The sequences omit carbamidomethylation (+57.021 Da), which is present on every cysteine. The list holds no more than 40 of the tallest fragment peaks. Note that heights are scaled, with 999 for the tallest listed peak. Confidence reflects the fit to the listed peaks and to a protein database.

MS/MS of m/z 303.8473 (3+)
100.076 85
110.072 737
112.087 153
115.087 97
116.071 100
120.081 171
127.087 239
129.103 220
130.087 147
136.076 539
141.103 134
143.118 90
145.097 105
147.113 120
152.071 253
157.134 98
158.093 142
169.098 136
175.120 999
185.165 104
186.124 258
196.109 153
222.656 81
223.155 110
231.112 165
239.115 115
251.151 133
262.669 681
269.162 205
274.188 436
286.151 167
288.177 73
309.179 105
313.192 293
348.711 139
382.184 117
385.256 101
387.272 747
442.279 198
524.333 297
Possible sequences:
1) NVATHLVR (99%)
Modifications: none | Molecular formula: C39H68N14O11 | Calculated monoisotopic mass: 908.5192 Da | Precursor error: +1.0 ppm | Explained intensity: 58% | Protein's organism: Neurospora crassa | Precursor neutral mass: 908.520 Da | Order not fixed by the main ion series: N1-V2
Ions assigned:
100.076 85 ?
110.072 737 imm. H
112.087 153 imm. R-17
115.087 97 ?
116.071 100 ?
120.081 171 ?
127.087 239 ?
129.103 220 ?
130.087 147 ?
136.076 539 ?
141.103 134 ?
143.118 90 ?
145.097 105 ?
147.113 120 ?
152.071 253 ?
157.134 98 ?
158.093 142 y1-17
169.098 136 ?
175.120 999 y1
185.165 104 ?
186.124 258 a2
196.109 153 b2-18
222.656 81 ?
223.155 110 int. HL-28
231.112 165 ?
239.115 115 int. TH
251.151 133 int. HL
262.669 681 y4^2+
269.162 205 ?
274.188 436 y2
286.151 167 ?
288.177 73 ?
309.179 105 ?
313.192 293 y5^2+
348.711 139 y6^2+
382.184 117 ?
385.256 101 ?
387.272 747 y3
442.279 198 ?
524.333 297 y4

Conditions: The sample derives from Neurospora crassa. Sample details: strain: FGSC 2489; genotype: wild type; medium: Vogel's salts, pre-grown on 2% sucrose; treatment: D-xylose; dose: 2 mM; time: 2 minute. Proteins were proteolysed with trypsin. These spectra were measured on Q Exactive.